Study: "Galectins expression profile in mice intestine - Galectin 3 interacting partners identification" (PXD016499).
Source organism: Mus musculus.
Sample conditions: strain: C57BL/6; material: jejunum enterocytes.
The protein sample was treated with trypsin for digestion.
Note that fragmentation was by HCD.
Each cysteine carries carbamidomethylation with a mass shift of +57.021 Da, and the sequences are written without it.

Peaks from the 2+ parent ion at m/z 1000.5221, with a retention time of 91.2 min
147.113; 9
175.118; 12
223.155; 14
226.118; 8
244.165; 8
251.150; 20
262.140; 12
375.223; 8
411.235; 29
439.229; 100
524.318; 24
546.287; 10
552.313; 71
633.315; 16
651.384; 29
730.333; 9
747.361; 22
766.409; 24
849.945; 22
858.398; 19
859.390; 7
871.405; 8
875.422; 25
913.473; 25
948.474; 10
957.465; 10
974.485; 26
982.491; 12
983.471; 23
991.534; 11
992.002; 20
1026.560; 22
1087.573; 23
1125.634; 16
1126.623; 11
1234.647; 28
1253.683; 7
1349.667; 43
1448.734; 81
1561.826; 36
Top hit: TSLHIVDFLVQNSGNLDK [0.99]
Formula: C88H142N24O29
Precursor mass error: -3.9 ppm
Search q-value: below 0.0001
Taxon: Mus musculus
Stretches of unproven order: T1-L3, G14-N15
Explained peaks:
147.113; 9 "y1"
175.118; 12 "unknown"
223.155; 14 "int. LH-CO"
226.118; 8 "unknown"
244.165; 8 "unknown"
251.150; 20 "int. LH"
262.140; 12 "y2"
375.223; 8 "y3"
411.235; 29 "a4"
439.229; 100 "b4"
524.318; 24 "a5"
546.287; 10 "y5"
552.313; 71 "b5"
633.315; 16 "y6"
651.384; 29 "b6"
730.333; 9 "y7-NH3"
747.361; 22 "y7"
766.409; 24 "b7"
849.945; 22 "y15²⁺"
858.398; 19 "y8-NH3"
859.390; 7 "unknown"
871.405; 8 "unknown"
875.422; 25 "y8"
913.473; 25 "b8"
948.474; 10 "unknown"
957.465; 10 "y9-NH3"
974.485; 26 "y9"
982.491; 12 "unknown"
983.471; 23 "unknown"
991.534; 11 "unknown"
992.002; 20 "precursor-NH3²⁺"
1026.560; 22 "b9"
1087.573; 23 "y10"
1125.634; 16 "b10"
1126.623; 11 "unknown"
1234.647; 28 "y11"
1253.683; 7 "b11"
1349.667; 43 "y12"
1448.734; 81 "y13"
1561.826; 36 "y14"